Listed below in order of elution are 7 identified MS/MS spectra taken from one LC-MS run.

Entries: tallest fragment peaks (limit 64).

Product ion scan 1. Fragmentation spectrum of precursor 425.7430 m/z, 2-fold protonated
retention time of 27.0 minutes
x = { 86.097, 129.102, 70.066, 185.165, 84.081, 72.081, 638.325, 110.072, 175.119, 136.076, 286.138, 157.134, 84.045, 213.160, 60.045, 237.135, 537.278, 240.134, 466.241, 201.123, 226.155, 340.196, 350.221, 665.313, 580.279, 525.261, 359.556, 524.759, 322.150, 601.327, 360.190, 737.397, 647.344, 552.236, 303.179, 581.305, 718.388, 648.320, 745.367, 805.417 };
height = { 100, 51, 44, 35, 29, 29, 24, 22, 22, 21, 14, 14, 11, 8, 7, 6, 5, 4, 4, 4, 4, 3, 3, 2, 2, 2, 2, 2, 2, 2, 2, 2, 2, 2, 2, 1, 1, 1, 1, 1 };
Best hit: LVTAYQR (99%)
Mass error: +0.7 ppm | Bonds covered: 6 of 6 | Measured neutral mass: 849.471 Da
Peak assignments:
72.081 → Imm-V
84.045 → Imm-Q-NH3
86.097 → Imm-L/I
136.076 → Imm-Y
175.119 → y1
185.165 → a2
201.123 → int(VT)
213.160 → b2
303.179 → y2
466.241 → y3
537.278 → y4
638.325 → y5
737.397 → y6

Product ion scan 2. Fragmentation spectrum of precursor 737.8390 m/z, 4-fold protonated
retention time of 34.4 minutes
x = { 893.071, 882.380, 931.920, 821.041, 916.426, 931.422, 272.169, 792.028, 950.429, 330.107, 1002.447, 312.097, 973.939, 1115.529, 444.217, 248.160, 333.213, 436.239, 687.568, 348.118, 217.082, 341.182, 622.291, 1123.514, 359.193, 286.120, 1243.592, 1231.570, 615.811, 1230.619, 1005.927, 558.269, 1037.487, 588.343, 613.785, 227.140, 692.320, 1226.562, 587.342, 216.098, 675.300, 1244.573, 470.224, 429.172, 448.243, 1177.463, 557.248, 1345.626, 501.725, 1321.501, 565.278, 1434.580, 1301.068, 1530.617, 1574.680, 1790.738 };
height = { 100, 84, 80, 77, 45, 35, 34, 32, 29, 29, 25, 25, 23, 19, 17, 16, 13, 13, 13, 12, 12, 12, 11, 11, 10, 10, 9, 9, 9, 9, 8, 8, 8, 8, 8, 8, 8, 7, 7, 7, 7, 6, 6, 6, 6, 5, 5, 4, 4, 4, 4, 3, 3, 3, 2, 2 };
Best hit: TGLSESGAGDKSQDDSGLQLDHGQESTTK (90%)
Mass error: -0.3 ppm | Bonds covered: 13 of 28 | Measured neutral mass: 2947.327 Da
Peak assignments:
216.098 → int(SQ)
217.082 → int(SE)
248.160 → y2
341.182 → b4-H2O
359.193 → b4
436.239 → y4
444.217 → y8 2+
470.224 → b5-H2O
501.725 → y9 2+
557.248 → b6-H2O
558.269 → y10 2+
565.278 → y5
613.785 → y11-NH3 2+
622.291 → y11 2+
792.028 → y23 3+
821.041 → y24 3+
893.071 → y26 3+
973.939 → b20 2+
1002.447 → y9
1037.487 → y19 2+
1115.529 → y10
1123.514 → y21 2+
1226.562 → y11-NH3
1243.592 → y11

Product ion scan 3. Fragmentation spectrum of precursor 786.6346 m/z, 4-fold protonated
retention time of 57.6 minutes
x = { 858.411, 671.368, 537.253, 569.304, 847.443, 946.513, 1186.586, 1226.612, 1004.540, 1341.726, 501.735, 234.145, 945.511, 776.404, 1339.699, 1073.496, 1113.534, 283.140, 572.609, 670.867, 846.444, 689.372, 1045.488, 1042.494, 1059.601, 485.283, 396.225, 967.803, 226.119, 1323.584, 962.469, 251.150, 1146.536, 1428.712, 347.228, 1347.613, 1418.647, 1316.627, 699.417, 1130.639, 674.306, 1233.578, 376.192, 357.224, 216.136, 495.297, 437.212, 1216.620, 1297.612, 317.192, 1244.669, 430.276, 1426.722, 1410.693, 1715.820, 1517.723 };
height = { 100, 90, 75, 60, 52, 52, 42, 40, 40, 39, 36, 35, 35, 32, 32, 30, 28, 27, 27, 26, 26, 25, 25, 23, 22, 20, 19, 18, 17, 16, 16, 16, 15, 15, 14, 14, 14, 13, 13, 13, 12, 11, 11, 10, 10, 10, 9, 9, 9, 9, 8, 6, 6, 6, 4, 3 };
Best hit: EIPQAERYQEALPTVANSTGPHAASCFGAK (90%)
Mass error: -1.6 ppm | Bonds covered: 8 of 29 | Measured neutral mass: 3142.509 Da
Peak assignments:
572.609 → y18 3+
674.306 → y14 2+
858.411 → y18 2+
967.803 → y28 3+
1045.488 → y11
1146.536 → y12
1186.586 → b22-H2O 2+
1233.578 → y13
1297.612 → b11-H2O
1347.613 → y14
1410.693 → b12-H2O
1418.647 → y15
1428.712 → b12
1517.723 → y16
1715.820 → y18
Likely also present: SLRPDPNFDALISK, charge 2, m/z 786.92; its peaks: y2 234.145, y3 347.228, b3 357.224, b5 569.304, y9 1004.540, b9 1042.494, b10 1113.534, y11 1216.620, b11 1226.612, b12 1339.699

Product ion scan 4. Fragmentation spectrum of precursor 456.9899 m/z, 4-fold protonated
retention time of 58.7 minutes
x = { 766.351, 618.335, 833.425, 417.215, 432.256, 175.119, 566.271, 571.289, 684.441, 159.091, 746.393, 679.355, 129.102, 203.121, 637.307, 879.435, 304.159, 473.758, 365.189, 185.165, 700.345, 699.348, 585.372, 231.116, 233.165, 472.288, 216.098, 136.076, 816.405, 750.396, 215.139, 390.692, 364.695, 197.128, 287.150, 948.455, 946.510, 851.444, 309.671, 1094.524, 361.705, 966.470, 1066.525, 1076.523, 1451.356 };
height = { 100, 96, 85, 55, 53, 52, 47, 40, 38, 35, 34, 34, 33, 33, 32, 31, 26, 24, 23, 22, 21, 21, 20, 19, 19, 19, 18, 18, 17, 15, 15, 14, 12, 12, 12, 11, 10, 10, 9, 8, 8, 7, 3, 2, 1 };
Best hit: LFRFDAEISQWKER (99%)
Mass error: -0.8 ppm | Bonds covered: 10 of 13 | Measured neutral mass: 1823.930 Da
Peak assignments:
159.091 → Imm-W
175.119 → y1
216.098 → int(SQ)
233.165 → a2
304.159 → y2
309.671 → y4 2+
364.695 → y5-H2O 2+
365.189 → y5-NH3 2+
417.215 → y6 2+
432.256 → y3
473.758 → y7 2+
566.271 → int(FRFD)
571.289 → y13 3+
618.335 → y4
679.355 → b5
746.393 → y5
750.396 → b6
816.405 → y6-NH3
833.425 → y6
851.444 → a7
879.435 → b7
946.510 → y7

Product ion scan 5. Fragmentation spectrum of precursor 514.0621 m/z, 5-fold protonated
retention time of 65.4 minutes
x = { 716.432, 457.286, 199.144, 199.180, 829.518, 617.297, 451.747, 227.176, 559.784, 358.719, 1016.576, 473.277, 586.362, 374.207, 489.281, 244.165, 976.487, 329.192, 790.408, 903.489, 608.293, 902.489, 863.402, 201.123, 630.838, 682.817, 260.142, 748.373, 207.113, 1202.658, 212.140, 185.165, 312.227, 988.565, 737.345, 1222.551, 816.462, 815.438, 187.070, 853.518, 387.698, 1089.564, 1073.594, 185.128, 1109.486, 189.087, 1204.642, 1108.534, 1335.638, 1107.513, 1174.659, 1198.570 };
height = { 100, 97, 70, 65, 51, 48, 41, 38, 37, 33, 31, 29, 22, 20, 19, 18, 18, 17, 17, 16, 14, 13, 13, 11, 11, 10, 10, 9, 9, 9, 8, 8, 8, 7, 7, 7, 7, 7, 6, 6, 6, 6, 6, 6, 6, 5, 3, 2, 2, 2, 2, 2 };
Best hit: ILIDIREYWMDSEGEMKPGRK (90%)
Mass error: +0.8 ppm | Bonds covered: 9 of 20 | Measured neutral mass: 2565.274 Da
Peak assignments:
187.070 → int(EG)
199.180 → a2
227.176 → b2
260.142 → int(MK)
358.719 → y6 2+
451.747 → y8 2+
457.286 → y4
559.784 → y10 2+
608.293 → y11-H2O 2+
617.297 → y11 2+
682.817 → y12 2+
853.518 → b7
902.489 → y8
1016.576 → b8
1174.659 → a9
1202.658 → b9

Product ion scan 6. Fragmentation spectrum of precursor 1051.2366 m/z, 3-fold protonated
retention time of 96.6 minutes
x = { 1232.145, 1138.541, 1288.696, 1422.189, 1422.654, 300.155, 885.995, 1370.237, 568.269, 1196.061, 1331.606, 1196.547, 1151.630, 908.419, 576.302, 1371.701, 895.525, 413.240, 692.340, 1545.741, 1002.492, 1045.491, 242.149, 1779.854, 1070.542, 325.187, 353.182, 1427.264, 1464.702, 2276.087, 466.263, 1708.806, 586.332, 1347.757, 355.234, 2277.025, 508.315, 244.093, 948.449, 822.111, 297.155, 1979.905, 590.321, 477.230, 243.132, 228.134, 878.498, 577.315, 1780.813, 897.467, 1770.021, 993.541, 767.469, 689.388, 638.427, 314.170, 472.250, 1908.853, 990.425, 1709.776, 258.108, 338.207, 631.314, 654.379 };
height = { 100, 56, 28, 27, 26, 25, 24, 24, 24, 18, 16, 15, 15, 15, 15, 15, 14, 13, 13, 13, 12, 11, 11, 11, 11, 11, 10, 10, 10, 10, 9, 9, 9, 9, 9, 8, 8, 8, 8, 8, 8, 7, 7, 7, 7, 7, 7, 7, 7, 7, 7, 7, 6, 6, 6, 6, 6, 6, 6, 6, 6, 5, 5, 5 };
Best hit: VAELYLPLLSLARDTLPQLHGFAEGSGQR (90%)
Mass error: +1.7 ppm | Bonds covered: 8 of 28 | Measured neutral mass: 3150.688 Da
Peak assignments:
258.108 → int(AEG)
300.155 → b3
314.170 → int(AEL)
413.240 → b4
477.230 → int(AELY)
576.302 → b5
689.388 → b6
692.340 → y13 2+
908.419 → y9
1045.491 → y10
1070.542 → y20 2+
1232.145 → y23 2+
1288.696 → y24 2+
1370.237 → y25 2+

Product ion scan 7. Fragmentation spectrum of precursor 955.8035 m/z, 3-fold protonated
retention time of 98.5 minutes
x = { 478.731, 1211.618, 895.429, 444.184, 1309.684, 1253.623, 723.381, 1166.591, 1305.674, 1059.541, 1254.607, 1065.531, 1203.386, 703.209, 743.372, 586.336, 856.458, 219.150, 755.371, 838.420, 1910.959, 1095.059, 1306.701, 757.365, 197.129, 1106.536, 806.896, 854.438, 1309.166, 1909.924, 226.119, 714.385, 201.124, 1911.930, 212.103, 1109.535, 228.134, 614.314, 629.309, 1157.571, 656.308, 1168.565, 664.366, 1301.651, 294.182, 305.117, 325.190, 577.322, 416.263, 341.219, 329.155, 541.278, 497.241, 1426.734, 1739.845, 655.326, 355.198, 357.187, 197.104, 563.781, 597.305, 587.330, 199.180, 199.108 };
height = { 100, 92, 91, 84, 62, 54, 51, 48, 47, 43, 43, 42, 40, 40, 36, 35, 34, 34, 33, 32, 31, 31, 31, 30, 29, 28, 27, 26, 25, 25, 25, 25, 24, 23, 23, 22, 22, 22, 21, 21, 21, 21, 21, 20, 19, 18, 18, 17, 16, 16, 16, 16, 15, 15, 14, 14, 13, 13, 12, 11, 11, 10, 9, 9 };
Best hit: GRDDLRQDAVMQQVFQMCNTLLQR (90%)
Mass error: +1.5 ppm | Bonds covered: 10 of 23 | Measured neutral mass: 2864.389 Da
Peak assignments:
197.104 → b2-NH3
329.155 → b3
357.187 → b6 2+
416.263 → y3
444.184 → b4
478.731 → b8 2+
563.781 → b10 2+
629.309 → b11 2+
757.365 → b13 2+
806.896 → b14 2+
1106.536 → y9
1109.535 → b10-NH3
1211.618 → y20 2+
1253.623 → y10
1739.845 → y14
1909.924 → y16

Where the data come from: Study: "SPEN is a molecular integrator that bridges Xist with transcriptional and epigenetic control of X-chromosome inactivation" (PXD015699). Sample species: Mus musculus. Nuclear extracts from 50 million cells, sonication and Benzonase digestion, overnight GFP-trap magnetic agarose immunoprecipitation, five washes. The digestion used trypsin. Recorded with HCD fragmentation (instrument: Q Exactive HF-X).